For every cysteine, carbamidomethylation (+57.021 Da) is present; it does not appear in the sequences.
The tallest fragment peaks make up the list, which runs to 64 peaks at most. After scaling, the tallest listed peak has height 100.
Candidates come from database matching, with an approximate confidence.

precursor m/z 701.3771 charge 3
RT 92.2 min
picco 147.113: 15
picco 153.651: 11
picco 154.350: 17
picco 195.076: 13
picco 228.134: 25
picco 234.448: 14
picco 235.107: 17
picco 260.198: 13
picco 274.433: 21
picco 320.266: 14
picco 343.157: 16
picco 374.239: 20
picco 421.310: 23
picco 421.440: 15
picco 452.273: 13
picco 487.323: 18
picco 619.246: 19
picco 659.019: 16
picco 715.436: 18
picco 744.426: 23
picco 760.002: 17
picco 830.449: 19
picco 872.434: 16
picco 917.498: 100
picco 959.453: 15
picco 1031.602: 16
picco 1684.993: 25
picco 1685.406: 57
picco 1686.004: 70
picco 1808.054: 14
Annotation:
| m/z | ion |
|---|---|
| 147.113 | y_1 |
| 260.198 | y_2 |
| 374.239 | y_3 |
| 487.323 | y_4 |
| 715.436 | y_6 |
| 830.449 | y_7 |
| 917.498 | y_8 |
| 619.246 | b_5 |
| 959.453 | b_8 |
| 235.107 | a_2 |
Peptide: DFNNQILNIISDIDINIK, probability 99%
Formula: C93H152N24O31
Explained intensity: 37%
Stretches of unproven order: D1-Q5, I6-N8, I13-D14

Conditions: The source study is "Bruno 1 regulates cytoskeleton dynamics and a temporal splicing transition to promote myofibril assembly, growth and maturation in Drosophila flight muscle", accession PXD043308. Material from Drosophila melanogaster was analysed. Sample details: material: flight muscle. Digestion: trypsin. The measurements used Q Exactive HF as the mass spectrometer and HCD for fragmentation.